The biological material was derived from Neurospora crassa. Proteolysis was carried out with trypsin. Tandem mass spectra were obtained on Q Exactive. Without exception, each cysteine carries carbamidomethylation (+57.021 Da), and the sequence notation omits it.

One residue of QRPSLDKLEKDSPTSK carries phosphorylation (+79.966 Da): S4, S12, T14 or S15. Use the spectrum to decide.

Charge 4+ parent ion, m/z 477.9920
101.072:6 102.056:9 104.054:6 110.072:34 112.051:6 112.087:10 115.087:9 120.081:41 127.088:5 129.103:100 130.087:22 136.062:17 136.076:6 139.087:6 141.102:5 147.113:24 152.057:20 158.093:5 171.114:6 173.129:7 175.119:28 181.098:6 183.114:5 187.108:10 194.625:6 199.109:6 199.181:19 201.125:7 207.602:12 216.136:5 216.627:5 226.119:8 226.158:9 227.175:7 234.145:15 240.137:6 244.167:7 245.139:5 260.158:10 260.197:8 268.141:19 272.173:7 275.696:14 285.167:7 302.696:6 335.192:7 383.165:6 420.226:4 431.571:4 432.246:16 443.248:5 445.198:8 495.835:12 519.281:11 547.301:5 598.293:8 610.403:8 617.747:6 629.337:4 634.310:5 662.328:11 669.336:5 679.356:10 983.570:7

The peptide is QRPS(+79.97)LDKLEKDSPTSK, with the modification on S4. Compatible with y5+ at 519.281 and y6+ at 634.310: S4. Not compatible: S12. Supporting ion data: y3+ at 335.192, y4+ at 432.246 and y5+ at 519.281. Fit: S4, not T14. Ion(s) y2+ at 234.145, y4+ at 432.246 and y5+ at 519.281: match for S4, no match for S15.

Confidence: probable, 95%
Fragment matches:
147.113  y1+ +K
234.145  y2+ +S
335.192  y3+ +T
432.246  y4+ +P
216.627  y4++
519.281  y5+ +S
634.310  y6+ +D
285.167  b2+ +QR
129.103  y1-H2O+
130.087  y1-NH3+
216.136  y2-H2O+
268.141  b2-NH3+
679.356  b6-H3PO4+
101.072  a1+
102.056  immonium E
112.087  immonium R-NH3